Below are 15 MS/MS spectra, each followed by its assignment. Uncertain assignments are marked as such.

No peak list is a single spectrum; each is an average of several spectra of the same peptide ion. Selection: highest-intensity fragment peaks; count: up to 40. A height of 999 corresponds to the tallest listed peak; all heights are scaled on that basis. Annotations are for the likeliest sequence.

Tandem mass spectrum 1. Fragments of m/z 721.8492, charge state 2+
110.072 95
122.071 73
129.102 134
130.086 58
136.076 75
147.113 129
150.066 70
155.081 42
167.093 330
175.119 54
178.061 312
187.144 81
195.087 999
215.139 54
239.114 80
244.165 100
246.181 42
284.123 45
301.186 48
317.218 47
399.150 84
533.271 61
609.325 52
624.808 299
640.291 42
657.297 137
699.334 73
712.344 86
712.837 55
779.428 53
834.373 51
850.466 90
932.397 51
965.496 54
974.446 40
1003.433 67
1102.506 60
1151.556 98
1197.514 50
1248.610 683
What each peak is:
195.087  b2
1248.610  y12
167.093  a2
624.808  y12++
129.102  y1-H2O
147.113  y1
1151.556  y11
110.072  immonium H
850.466  y8
399.150  PGED internal
136.076  immonium Y
130.086  y1-NH3
712.837  precursor-H2O++
965.496  y9
779.428  y7
609.325  y5
834.373  b9
1197.514  b12
317.218  y3
284.123  PGE internal
155.081  PG internal
246.181  y2
Peptide: GHPGEDAGLYEAVK
Conf.: 0.99
Modified residues: none
Chemical formula: C63H95N17O22
Theoretical neutral mass: 1441.6838 Da
Order not shown by the fragments: G1-H2, G4-E5, G8-L9, Y10-E11

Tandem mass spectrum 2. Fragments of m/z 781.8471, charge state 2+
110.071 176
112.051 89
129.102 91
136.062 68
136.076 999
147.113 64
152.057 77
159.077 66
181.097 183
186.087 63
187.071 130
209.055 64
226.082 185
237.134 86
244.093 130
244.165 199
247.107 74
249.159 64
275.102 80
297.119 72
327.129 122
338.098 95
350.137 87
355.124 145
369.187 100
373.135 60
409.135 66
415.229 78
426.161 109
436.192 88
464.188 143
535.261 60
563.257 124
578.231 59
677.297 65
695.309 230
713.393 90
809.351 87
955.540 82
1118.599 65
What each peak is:
136.076  immonium Y
695.309  y6
110.071  immonium H
464.188  PNDH internal
187.071  b2
563.257  PNDHV internal
327.129  PND internal
369.187  y3
350.137  b3
809.351  y7
159.077  a2
677.297  y6-H2O
Peptide: GEYQYLNPNDHVN
Conf.: 0.90
Modified residues: none
Chemical formula: C68H95N19O24
Theoretical neutral mass: 1561.6797 Da
Order not shown by the fragments: G1-E2, Q4-L6, P8-D10, H11-N13

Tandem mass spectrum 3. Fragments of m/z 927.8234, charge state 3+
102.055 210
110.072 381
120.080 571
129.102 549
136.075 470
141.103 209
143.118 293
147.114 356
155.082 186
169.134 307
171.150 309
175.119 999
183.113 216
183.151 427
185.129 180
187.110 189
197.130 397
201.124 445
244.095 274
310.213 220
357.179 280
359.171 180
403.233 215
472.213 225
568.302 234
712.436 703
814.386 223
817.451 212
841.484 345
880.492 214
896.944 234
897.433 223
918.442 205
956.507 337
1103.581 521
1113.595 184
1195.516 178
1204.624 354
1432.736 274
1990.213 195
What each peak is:
175.119  y1
712.436  y6
120.080  immonium F
1103.581  y9
201.124  a2
1204.624  y10
841.484  y7
956.507  y8
357.179  ENL internal
244.095  EN internal
1432.736  y12
472.213  b4
310.213  PLV internal
403.233  y3
102.055  a1
Peptide: EVENLPLN(deam)GIGLVDLTFDEPLVLDR
Conf.: 0.85
Modified residues: deamidation on N8
Chemical formula: C125H201N29O42
Theoretical neutral mass: 2780.4484 Da
Order not shown by the fragments: E1-N4, L5-V13, D14-L15, P20-V22, L23-D24

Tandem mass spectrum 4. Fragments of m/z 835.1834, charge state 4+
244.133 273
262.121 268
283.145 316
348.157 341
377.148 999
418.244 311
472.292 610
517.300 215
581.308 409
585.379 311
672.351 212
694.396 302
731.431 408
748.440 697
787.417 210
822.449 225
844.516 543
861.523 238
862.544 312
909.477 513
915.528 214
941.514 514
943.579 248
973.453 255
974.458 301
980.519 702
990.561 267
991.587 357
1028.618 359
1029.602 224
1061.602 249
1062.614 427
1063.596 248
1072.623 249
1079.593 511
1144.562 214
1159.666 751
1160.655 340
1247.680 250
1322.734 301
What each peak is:
377.148  b3
980.519  y9
909.477  y8
1079.593  y10
581.308  y5
283.145  NPA internal
418.244  y4
694.396  y6
244.133  ATA internal
262.121  b2
1247.680  y12
822.449  y7
672.351  y13-H2O++
787.417  y15-NH3++
Peptide: FNDVPLWIRPQSFFQTNPAVASQLYATAR
Conf.: 0.90
Modified residues: none
Chemical formula: C155H229N41O42
Theoretical neutral mass: 3336.7044 Da
Order not shown by the fragments: F1-N2, V4-N17, P18-A19, A26-R29

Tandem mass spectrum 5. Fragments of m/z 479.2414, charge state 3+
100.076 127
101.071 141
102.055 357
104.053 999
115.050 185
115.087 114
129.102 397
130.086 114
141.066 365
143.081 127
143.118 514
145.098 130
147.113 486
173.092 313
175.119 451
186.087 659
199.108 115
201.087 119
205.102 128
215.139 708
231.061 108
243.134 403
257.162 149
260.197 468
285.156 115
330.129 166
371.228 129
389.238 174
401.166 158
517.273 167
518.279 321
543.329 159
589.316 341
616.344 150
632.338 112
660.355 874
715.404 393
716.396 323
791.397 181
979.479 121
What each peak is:
104.053  immonium M
660.355  y6
215.139  EI-CO internal
186.087  b3
147.113  y1
260.197  y2
243.134  EI internal
129.102  y1-H2O
102.055  immonium E
589.316  y5
518.279  y4
173.092  AT internal
115.050  b2
791.397  y7
389.238  y3
330.129  AEE internal
401.166  AAEE internal
257.162  a4
145.098  AT-CO internal
371.228  y3-H2O
143.081  AA internal
979.479  y9
201.087  AE internal
285.156  b4
130.086  y1-NH3
115.087  AA-CO internal
Peptide: GGAVATSTMAAEEIK
Conf.: 0.99
Modified residues: none
Chemical formula: C59H102N16O23S
Theoretical neutral mass: 1434.7024 Da
Order not shown by the fragments: A5-T6, S7-T8

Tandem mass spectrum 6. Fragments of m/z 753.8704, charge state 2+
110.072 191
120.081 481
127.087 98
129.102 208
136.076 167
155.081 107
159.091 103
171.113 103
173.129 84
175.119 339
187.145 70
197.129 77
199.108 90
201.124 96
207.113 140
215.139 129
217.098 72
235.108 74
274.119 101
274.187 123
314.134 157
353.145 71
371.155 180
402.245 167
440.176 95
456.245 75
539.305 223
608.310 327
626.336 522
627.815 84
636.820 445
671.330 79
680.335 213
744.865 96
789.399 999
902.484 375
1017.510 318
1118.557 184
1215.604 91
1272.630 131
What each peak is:
789.399  y6
626.336  y5
120.081  immonium F
636.820  y11++
902.484  y7
175.119  y1
608.310  y10++
1017.510  y8
539.305  y4
680.335  y12++
110.072  immonium H
1118.557  y9
371.155  GPTD internal
402.245  y3
136.076  immonium Y
314.134  PTD internal
207.113  a2
1272.630  y11
274.187  y2
155.081  GP internal
171.113  PT-CO internal
274.119  b3-H2O
127.087  GP-CO internal
744.865  precursor-H2O++
1215.604  y10
199.108  PT internal
627.815  y11-H2O++
671.330  y12-H2O++
235.108  b2
217.098  b2-H2O
Peptide: FSGPTDIYSHQVR
Conf.: 0.99
Modified residues: none
Chemical formula: C67H99N19O21
Theoretical neutral mass: 1505.7263 Da
Order not shown by the fragments: none

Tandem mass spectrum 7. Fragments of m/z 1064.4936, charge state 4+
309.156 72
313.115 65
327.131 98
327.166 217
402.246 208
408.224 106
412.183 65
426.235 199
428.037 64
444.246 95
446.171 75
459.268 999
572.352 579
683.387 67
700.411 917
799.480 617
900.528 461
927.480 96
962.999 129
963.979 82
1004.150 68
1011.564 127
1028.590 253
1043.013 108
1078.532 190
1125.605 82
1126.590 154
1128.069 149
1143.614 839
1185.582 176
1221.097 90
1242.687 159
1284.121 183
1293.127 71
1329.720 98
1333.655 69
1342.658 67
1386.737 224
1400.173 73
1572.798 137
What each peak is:
459.268  y4
700.411  y6
1143.614  y10
799.480  y7
572.352  y5
900.528  y8
1028.590  y9
1386.737  y13
402.246  y3
1242.687  y11
1126.590  y10-NH3
1572.798  y15
1011.564  y9-NH3
1329.720  y12
1125.605  y10-H2O
446.171  C(cam)AVD internal
683.387  y6-NH3
Peptide: E(pyro)TT(ph)PTTVNGGTVH(ph)FKGEVVNAAC(cam)AVDAGSVDQTVQLGQVR
Conf.: 0.45
Could also be: E(pyro)TTPT(ph)TVNGGTVH(ph)FKGEVVNAAC(cam)AVDAGSVDQTVQLGQVR (confidence 0.10); E(pyro)T(ph)TPTTVNGGTVH(ph)FKGEVVNAAC(cam)AVDAGSVDQTVQLGQVR (confidence 0.10); E(pyro)TTPTT(ph)VNGGTVH(ph)FKGEVVNAAC(cam)AVDAGSVDQTVQLGQVR (confidence 0.10)

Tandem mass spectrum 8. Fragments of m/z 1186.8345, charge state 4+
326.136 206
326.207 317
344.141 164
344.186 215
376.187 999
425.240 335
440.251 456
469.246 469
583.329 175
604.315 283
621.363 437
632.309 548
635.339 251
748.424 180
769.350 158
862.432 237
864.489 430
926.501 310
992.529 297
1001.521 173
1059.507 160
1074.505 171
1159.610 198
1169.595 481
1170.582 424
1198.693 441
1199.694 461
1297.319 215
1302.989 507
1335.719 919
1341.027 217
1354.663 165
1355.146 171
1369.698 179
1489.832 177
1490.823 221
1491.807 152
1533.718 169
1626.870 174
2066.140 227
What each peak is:
1302.989  y35+++
1199.694  y11 13C
1198.693  y11
1170.582  y21-H2O++
1490.823  y13 13C
326.136  b3-H2O
1369.698  y37+++
1489.832  y13
344.141  b3
1059.507  y28+++
1491.807  y13 13C2
Peptide: EVDFFSIGTN(deam)DLTQYTLAVDRGN(deam)DMISHLYQPMSPSVLNLIK
Conf.: 0.30
Could also be: EVDFFSIGTNDLTQYTLAVDRGN(deam)DMISHLYQPMSPSVLN(deam)LIK (confidence 0.15); EVDFFSIGTN(deam)DLTQYTLAVDRGNDMISHLYQPMSPSVLN(deam)LIK (confidence 0.15)

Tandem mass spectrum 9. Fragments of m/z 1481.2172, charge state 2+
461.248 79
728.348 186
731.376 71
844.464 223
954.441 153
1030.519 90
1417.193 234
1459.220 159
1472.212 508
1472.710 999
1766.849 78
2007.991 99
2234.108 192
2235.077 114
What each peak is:
1472.710  precursor-NH3++
1472.212  precursor-H2O++
844.464  y8
2234.108  y20
728.348  b6
954.441  b8
2235.077  y20 13C
2007.991  y18
1030.519  y10
461.248  y4
1766.849  y16
731.376  y7
Peptide: EWAANRPELQALC(cam)TQYGELAQAGTQR
Conf.: 0.90
Modified residues: carbamidomethylation on C13
Chemical formula: C126H197N39O42S
Theoretical neutral mass: 2960.4199 Da
Order not shown by the fragments: E1-R6, P7-E8, L9-Q10, A11-Y16, G17-E18, A20-A22, G23-R26

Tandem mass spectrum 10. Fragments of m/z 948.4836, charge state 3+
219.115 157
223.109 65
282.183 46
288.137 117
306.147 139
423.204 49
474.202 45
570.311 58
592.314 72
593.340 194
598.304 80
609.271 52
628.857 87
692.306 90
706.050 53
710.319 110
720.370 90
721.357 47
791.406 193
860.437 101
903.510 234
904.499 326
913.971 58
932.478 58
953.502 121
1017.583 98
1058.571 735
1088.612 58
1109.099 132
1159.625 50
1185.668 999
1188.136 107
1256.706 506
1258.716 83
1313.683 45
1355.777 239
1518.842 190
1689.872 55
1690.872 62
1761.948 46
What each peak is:
1185.668  y11
1058.571  y20++
1256.706  y12
904.499  y8
1355.777  y13
593.340  y11++
791.406  y7
1518.842  y14
219.115  b2
306.147  b3
1109.099  y21++
953.502  y18++
288.137  b3-H2O
710.319  b7-H2O
1188.136  y23++
1017.583  y9
720.370  y6
628.857  y12++
598.304  PLGSGW internal
592.314  y5
1088.612  y10
609.271  b6-H2O
1159.625  y22++
282.183  PAI internal
1761.948  y16
Peptide: FASYGTTPLGSGWYVAPAILAQSSKDR
Conf.: 0.99
Modified residues: none
Chemical formula: C130H195N33O39
Theoretical neutral mass: 2842.4290 Da
Order not shown by the fragments: F1-A2, P8-L9, G10-S11, G12-W13, S23-R27

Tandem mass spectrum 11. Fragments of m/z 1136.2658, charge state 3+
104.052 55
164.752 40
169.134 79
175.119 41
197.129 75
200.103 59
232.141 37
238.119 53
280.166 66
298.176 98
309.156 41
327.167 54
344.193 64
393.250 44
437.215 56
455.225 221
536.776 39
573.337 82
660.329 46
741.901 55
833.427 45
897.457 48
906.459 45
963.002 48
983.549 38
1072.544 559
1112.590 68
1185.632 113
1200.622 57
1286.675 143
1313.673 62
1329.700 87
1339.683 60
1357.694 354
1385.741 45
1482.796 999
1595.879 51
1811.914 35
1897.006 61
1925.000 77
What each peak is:
1482.796  y13
1072.544  y9
1357.694  b13
455.225  PGTAQ internal
1286.675  y11
1185.632  y10
298.176  PVT internal
1329.700  a13
573.337  y5
169.134  PV-CO internal
1925.000  b19
197.129  PV internal
1112.590  b10
280.166  PVT-H2O internal
1897.006  a19
1339.683  b13-H2O
200.103  AQ internal
741.901  y13++
104.052  immonium M
327.167  PGTA internal
1595.879  y14
897.457  b18-H2O++
963.002  b19++
660.329  b6
1385.741  y12
833.427  b17-H2O++
906.459  b18++
175.119  y1
536.776  y9++
983.549  b9
232.141  y2
1811.914  b18
Peptide: GAMPFRPLLESGTPGTAQIPVTLPTWDEVIGR
Conf.: 0.90
Modified residues: none
Chemical formula: C154H244N40O45S
Theoretical neutral mass: 3405.7755 Da
Order not shown by the fragments: G1-R6, P7-L9, S11-T13, P14-Q18, P24-D27, E28-I30

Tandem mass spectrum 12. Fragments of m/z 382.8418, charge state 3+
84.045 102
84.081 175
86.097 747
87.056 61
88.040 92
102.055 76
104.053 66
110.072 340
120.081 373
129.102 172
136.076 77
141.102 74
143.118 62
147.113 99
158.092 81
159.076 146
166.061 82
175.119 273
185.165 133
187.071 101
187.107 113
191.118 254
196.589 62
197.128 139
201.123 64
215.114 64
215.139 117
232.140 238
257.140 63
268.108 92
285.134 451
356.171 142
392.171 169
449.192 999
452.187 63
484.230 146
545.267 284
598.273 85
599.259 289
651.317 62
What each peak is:
449.192  y4
285.134  b2
120.081  immonium F
110.072  immonium H
599.259  b6
175.119  y1
232.140  y2
392.171  y3
159.076  AN(deam)-CO internal
484.230  b5
356.171  b3
187.071  AN(deam) internal
158.092  y1-NH3
215.114  y2-NH3
257.140  a2
196.589  y3++
Peptide: FHAGAN(deam)VGC(cam)GR
Conf.: 0.99
Modified residues: deamidation on N6 and carbamidomethylation on C9
Chemical formula: C47H71N17O15S
Theoretical neutral mass: 1145.5036 Da
Order not shown by the fragments: F1-H2, G4-A5

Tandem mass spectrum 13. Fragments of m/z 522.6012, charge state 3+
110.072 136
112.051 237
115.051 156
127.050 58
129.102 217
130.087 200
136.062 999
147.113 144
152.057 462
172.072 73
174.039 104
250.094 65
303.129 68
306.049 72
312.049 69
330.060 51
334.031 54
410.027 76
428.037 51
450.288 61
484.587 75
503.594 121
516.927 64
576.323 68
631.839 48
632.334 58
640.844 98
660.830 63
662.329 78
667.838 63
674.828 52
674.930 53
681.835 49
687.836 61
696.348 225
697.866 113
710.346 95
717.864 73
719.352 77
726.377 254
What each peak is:
726.377  y13++
129.102  y1-H2O
130.087  y1-NH3
115.051  b2
147.113  y1
503.594  y14+++
697.866  y12++
640.844  y11++
710.346  b14++
484.587  y13+++
172.072  b3
717.864  y13-NH3++
576.323  y10++
516.927  precursor-NH3+++
632.334  y11-NH3++
674.828  b13++
631.839  y11-H2O++
Peptide: GGGNERPQNNRPAAK
Conf.: 0.90
Modified residues: none
Chemical formula: C62H104N26O22
Theoretical neutral mass: 1564.7818 Da
Order not shown by the fragments: R6-A13

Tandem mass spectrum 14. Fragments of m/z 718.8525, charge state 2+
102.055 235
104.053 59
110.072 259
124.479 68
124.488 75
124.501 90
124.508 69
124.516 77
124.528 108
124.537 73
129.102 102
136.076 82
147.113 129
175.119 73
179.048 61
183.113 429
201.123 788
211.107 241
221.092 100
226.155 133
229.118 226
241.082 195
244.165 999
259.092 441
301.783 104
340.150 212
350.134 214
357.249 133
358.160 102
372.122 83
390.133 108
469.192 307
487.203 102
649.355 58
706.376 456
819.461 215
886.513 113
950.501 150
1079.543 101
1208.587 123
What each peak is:
244.165  y2
201.123  a2
706.376  y6
259.092  EE internal
469.192  b4-H2O
211.107  b2-H2O
102.055  a1
229.118  b2
819.461  y7
350.134  GYE internal
340.150  b3-H2O
241.082  EE-H2O internal
950.501  y8
226.155  y2-H2O
357.249  y3
147.113  y1
1208.587  y10
390.133  EEM internal
358.160  b3
487.203  b4
129.102  y1-H2O
1079.543  y9
221.092  GY internal
372.122  EEM-H2O internal
136.076  immonium Y
104.053  immonium M
649.355  y5
Peptide: EVEEMIGYEIPK
Conf.: 0.99
Modified residues: none
Chemical formula: C64H101N13O22S
Theoretical neutral mass: 1435.6905 Da
Order not shown by the fragments: E1-V2, Y8-E9

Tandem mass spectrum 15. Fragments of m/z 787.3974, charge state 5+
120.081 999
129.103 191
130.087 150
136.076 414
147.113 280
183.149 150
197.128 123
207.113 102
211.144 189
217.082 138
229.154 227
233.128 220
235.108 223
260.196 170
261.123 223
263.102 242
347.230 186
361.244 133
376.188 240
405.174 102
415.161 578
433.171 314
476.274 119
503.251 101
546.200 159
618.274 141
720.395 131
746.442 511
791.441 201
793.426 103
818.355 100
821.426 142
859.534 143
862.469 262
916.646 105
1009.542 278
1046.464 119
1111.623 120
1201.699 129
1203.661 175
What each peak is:
120.081  immonium F
746.442  y7
136.076  immonium Y
147.113  y1
263.102  b2
376.188  b3
229.154  y4-NH3++
261.123  PY internal
235.108  a2
233.128  PY-CO internal
129.103  y1-H2O
1203.661  y11
260.196  y2
130.087  y1-NH3
859.534  y8
618.274  PYLED internal
217.082  TD internal
361.244  y3
503.251  PYLE internal
Peptide: FDLLTAYVDELSAPYLEDAEIDFVTDQLGSQLTLK
Conf.: 0.60

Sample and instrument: Organism: Escherichia coli. The technique used to fragment the peptides was HCD.